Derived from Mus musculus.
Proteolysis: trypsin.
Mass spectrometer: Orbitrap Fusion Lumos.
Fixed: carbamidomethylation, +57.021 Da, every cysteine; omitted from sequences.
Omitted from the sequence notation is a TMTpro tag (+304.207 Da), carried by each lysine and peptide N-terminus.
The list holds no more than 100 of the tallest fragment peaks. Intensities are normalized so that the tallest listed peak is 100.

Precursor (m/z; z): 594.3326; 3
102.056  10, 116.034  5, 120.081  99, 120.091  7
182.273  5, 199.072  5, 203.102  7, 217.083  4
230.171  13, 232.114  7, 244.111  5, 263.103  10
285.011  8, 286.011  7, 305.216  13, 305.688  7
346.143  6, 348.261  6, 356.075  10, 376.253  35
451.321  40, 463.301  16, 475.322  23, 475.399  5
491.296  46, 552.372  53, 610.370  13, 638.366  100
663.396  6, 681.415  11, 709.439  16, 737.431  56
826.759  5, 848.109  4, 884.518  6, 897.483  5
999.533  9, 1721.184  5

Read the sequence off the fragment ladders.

From precursor m/z 594.3326 and charge 3+, the neutral mass comes to 1779.976 Da.

The y ions, taken from the C-terminus, build up from water plus a proton (19.018):
y1 451.321: +432.303 = K(+304.21)
y2 552.372: +101.051 = T
y3 681.415: +129.043 = E
y5 897.483: +216.068 = tentatively D + T, or E + S, order unknown
Subtracting the last y ion from MH+: 883.50 = a gap, left open

From the N-terminus, the b series, with one proton (1.007) as its origin:
b1 491.296: +490.289 = W with the terminal +304.21
b2 638.366: +147.070 = F
b3 737.431: +99.065 = V
b5 999.533: +262.102 = tentatively D + F, order unknown

The complement of y 897.483 lies 147.08 from b 737.431: F
The complement of y 897.483 lies 115.03 from b 999.533: D
The complement of y 681.415 lies 101.04 from b 999.533: T

With a calculated mass of 1779.969 Da, WFVFDTETK is the matched peptide.

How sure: 0.99
Peak assignments: 102.056: immonium E | 120.081: immonium F | 199.072: int DT-H2O | 217.083: int DT | 263.103: int FD | 305.216: whole tag | 451.321: y1 | 463.301: a1 | 491.296: b1 | 552.372: y2 | 610.370: a2 | 638.366: b2 | 663.396: y3-H2O | 681.415: y3 | 709.439: a3 | 737.431: b3 | 897.483: y5 | 999.533: b5